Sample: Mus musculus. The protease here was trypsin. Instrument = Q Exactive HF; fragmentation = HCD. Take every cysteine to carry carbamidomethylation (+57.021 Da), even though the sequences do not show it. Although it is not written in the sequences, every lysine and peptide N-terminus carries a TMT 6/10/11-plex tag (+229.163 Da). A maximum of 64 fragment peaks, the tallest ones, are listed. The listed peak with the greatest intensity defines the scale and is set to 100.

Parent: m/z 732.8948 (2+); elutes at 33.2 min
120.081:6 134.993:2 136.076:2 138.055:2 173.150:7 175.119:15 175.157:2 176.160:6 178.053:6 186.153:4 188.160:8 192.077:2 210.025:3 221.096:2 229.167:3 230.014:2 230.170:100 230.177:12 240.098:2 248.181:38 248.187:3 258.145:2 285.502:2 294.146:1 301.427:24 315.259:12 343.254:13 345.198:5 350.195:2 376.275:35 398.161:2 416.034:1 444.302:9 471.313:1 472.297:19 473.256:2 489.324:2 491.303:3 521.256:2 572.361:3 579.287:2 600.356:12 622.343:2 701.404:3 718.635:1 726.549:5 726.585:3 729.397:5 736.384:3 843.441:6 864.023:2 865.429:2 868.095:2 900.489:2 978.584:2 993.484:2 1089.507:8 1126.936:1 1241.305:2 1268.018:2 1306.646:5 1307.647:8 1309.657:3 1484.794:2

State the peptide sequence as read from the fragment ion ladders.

The uncharged mass of the precursor at m/z 732.8948 (2+) is 1463.775 Da.

The y-ion series, read from the C-terminus, with a start of 19.018 (water plus a proton):
y1 376.275: +357.257 = K(+229.16)
y2 491.303: +115.028 = D
y3 622.343: +131.040 = M
y4 736.384: +114.041 = N
y5 865.429: +129.045 = E
y6 993.484: +128.055 = Q
How far from the last y ion to MH+? 471.30 = a mass that would fit E + L/I, after taking off the terminal +229.16

From the N-terminus, the b series, with one proton (1.007) as its origin:
b1 343.254: +342.247 = L/I with the terminal +229.16
b2 472.297: +129.043 = E
b3 600.356: +128.059 = Q
b4 729.397: +129.041 = E
b5 843.441: +114.044 = N
b7 1089.507: +246.066 = a mass that would fit D + M
Gap from the last b ion to MH+ - H2O: 357.26 = K(+229.16)

LEQENMDK is the matched peptide, and its calculated mass is 1463.770 Da. The ladders do not distinguish L from I.

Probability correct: 99%
Peaks accounted for: 230.170 [whole tag], 376.275 [y1], 472.297 [b2], 343.254 [b1], 315.259 [a1], 600.356 [b3], 444.302 [a2], 1089.507 [b7], 843.441 [b5], 729.397 [b4], 491.303 [y2], 701.404 [a4], 572.361 [a3], 736.384 [y4], 993.484 [y6], 622.343 [y3], 865.429 [y5]